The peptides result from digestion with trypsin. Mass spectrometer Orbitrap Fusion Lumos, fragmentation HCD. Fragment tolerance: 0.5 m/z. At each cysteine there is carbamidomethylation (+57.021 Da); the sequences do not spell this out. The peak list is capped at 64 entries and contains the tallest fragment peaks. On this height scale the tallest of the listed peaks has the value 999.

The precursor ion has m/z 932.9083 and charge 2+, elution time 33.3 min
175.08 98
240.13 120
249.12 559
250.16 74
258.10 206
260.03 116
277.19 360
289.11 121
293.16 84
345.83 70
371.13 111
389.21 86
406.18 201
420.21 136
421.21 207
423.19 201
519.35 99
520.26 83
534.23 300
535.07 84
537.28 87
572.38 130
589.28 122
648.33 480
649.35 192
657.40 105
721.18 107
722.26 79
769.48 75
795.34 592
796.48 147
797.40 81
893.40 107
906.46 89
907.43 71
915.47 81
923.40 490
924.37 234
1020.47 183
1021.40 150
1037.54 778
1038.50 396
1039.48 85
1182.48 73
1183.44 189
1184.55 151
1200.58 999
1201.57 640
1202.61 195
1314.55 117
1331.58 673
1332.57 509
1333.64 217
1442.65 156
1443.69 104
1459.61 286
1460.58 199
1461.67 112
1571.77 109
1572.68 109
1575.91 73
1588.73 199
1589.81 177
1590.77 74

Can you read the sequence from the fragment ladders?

Charge 2+ and m/z 932.9083 put the neutral mass of the precursor at 1863.802 Da.

Start at 19.018 (water plus a proton) and follow the y series from the C-terminus:
y1 175.08: +156.06 = R
y2 289.11: +114.03 = N
y3 420.21: +131.10 = M
y5 648.33: +228.12 = a gap consistent with D + L/I, or E + V, or M + P, or N + N
y6 795.34: +147.01 = F
y7 923.40: +128.06 = K/Q
y8 1037.54: +114.14 = N
y9 1200.58: +163.04 = Y
y10 1331.58: +131.00 = M
y11 1459.61: +128.03 = K/Q
y12 1588.73: +129.12 = E
Last y ion to MH+: 276.08 = a gap consistent with E + F, or E + M(+15.99), or L/I + Y

b series, N-terminal residue first, counted from a proton (1.007):
b2 277.19: +276.18 = a gap consistent with E + F, or E + M(+15.99), or L/I + Y
b3 406.18: +128.99 = E

Combined: {276.18}E(K/Q)MYN(K/Q)F{228.12}MNR. These steps give only the mass of each gap.

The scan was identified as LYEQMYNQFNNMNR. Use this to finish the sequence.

- LY: calculated 276.147, observed 276.18
- NN: calculated 228.086, observed 228.12
The peptide's calculated mass is 1863.803 Da.

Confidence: 0.99
Matched peaks: 175.08 -> y1, 289.11 -> y2, 420.21 -> y3, 648.33 -> y5, 795.34 -> y6, 923.40 -> y7, 1037.54 -> y8, 519.35 -> y8++, 1200.58 -> y9, 1331.58 -> y10, 1459.61 -> y11, 1588.73 -> y12, 277.19 -> b2, 406.18 -> b3, 906.46 -> y7-NH3, 1020.47 -> y8-NH3, 1182.48 -> y9-H2O, 1183.44 -> y9-NH3, 1442.65 -> y11-NH3, 249.12 -> a2, 534.23 -> y4 or b4, 1314.55 -> b10-NH3 or y10-NH3, 649.35 -> y5 iso1, 796.48 -> y6 iso1, 1021.40 -> y8-NH3 iso1, 1038.50 -> y8 iso1, 1184.55 -> y9-NH3 iso1, 1201.57 -> y9 iso1, 1332.57 -> y10 iso1, 1443.69 -> y11-NH3 iso1, 1460.58 -> y11 iso1, 1589.81 -> y12 iso1